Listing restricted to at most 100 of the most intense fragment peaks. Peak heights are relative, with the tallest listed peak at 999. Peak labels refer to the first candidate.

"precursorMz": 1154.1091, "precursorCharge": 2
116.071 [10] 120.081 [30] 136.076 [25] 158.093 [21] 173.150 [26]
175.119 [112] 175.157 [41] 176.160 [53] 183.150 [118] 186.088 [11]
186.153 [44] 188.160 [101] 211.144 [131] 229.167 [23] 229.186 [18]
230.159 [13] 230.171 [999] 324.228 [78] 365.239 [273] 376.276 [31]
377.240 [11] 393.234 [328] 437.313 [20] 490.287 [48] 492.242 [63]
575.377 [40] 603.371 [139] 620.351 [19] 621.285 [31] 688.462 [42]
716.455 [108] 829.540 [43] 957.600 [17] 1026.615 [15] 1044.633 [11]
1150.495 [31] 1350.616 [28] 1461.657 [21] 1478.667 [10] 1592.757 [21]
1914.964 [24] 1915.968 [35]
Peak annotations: {"y1+": 175.12, "y4+": 492.24, "y5+": 621.29, "y10+": 1150.50, "y12+": 1350.62, "y13+": 1478.67, "y17+": 1914.96, "b1+": 393.23, "b2+": 490.29, "b3+": 603.37, "b4+": 716.46, "b5+": 829.54, "b6+": 957.60, "b7+": 1044.63, "y1-NH3+": 158.09, "y13-NH3+": 1461.66, "b7-H2O+": 1026.62, "a1+": 365.24, "a3+": 575.38, "a4+": 688.46, "PL-CO internal": 183.15, "GQ internal": 186.09, "PL internal": 211.14, "PLL internal": 324.23, "PLLL internal": 437.31, "imm Y": 136.08, "intact tag": 230.17, "y17+ M+1": 1915.97}
Likeliest peptide: [TMT6plex]-YPLLLQSIGQNTEESTER
Match probability: 99%
Mods: a TMT 6/10/11-plex tag on the N-terminus
Monoisotopic mass: 2306.1957 Da
Cleavages seen: 11 of 17
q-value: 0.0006
Protein match: Rho guanine nucleotide exchange factor 1 (Arhgef1, Q61210)
Taxon: Mus musculus
Observed mass: 2306.204 Da

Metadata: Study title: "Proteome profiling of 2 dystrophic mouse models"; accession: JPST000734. The sample is from Mus musculus. Recorded for this sample: strain: C57BL/6 background; material: tibialis anterior muscle; health: mixed: healthy and Duchenne muscular dystrophy models; time: 16 weeks of age; multiplexed genotypes: wild type, mdx, mdx52 (3 mice each); fraction: IEF fraction 38. Peptides were generated by digestion with trypsin. These are HCD spectra acquired on Q Exactive.